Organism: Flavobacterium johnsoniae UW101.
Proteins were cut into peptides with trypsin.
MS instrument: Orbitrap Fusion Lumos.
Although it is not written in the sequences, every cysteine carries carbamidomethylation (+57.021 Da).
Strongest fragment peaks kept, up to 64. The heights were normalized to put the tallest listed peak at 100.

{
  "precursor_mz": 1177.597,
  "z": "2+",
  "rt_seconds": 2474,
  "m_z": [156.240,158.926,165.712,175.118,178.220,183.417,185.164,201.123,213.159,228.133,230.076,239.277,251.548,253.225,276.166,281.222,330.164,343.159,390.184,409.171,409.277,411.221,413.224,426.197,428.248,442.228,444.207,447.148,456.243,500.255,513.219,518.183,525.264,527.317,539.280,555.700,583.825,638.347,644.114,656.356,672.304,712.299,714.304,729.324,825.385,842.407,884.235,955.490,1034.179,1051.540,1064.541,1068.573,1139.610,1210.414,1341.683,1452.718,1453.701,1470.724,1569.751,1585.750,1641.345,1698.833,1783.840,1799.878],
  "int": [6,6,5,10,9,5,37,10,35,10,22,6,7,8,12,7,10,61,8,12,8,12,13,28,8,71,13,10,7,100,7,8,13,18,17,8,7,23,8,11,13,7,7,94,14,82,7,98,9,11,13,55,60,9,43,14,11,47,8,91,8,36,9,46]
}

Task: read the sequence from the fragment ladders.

A precursor at m/z 1177.597 with charge 2+ means a neutral mass of 2353.179 Da.

The y series goes from the C-terminus, and its starting value is water plus a proton (19.018):
y1 175.118: +156.100 = R
y2 276.166: +101.048 = T
y3 413.224: +137.058 = H
y4 500.255: +87.031 = S
y6 672.304: +172.049 = a gap that could be D + G
y7 729.324: +57.020 = G
y8 842.407: +113.083 = L/I
y9 955.490: +113.083 = L/I
y10 1068.573: +113.083 = L/I
y11 1139.610: +71.037 = A
y? 1341.683: +202.073 = a gap that could be A + M, or D + S
y? 1470.724: +129.041 = E
y? 1585.750: +115.026 = D
y? 1698.833: +113.083 = L/I
y? 1799.878: +101.045 = T
From the last y ion to the whole peptide (MH+): 554.31 = an unresolved gap

The b ions, taken from the N-terminus, build up from a proton (1.007):
b2 213.159: +212.152 = a gap that could be L/I + V
b4 442.228: +229.069 = a gap that could be D + N
b6 656.356: +214.128 = a gap that could be L/I + T

Across the two ladders, b 442.228 to the complement of y 1799.878: 113.09 = L/I

Reading, N- to C-terminus: [212.152 Da][229.069 Da]LTLDE[202.073 Da]ALLLG[172.049 Da]SHTR (unresolved stretches are given as masses). Each L may be isoleucine.

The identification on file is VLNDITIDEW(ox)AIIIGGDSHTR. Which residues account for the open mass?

VL weighs 212.152, for the gap of 212.152.
ND weighs 229.070, for the gap of 229.069.
W(ox) weighs 202.074, for the gap of 202.073.
GD weighs 172.048, for the gap of 172.049.
The whole peptide comes to 2353.191 Da, against 2353.179 measured.

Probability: 90%
Peak annotations: 175.118 is y1 | 276.166 is y2 | 413.224 is y3 | 500.255 is y4 | 672.304 is y6 | 729.324 is y7 | 842.407 is y8 | 955.490 is y9 | 1068.573 is y10 | 1139.610 is y11 | 1341.683 is y12 | 1470.724 is y13 | 1585.750 is y14 | 1698.833 is y15 | 1799.878 is y16 | 213.159 is b2 | 442.228 is b4 | 656.356 is b6 | 712.299 is y7-17 | 825.385 is y8-17 | 1051.540 is y10-17 | 1452.718 is y13-18 | 1453.701 is y13-17 | 638.347 is b6-18 | 185.164 is a2 | 228.133 is internal-LN | 230.076 is internal-ND | 330.164 is internal-DIT | 343.159 is internal-LND | 444.207 is internal-NDIT | 447.148 is internal-DEW(ox) | 456.243 is internal-LNDI | 518.183 is internal-DEW(ox)A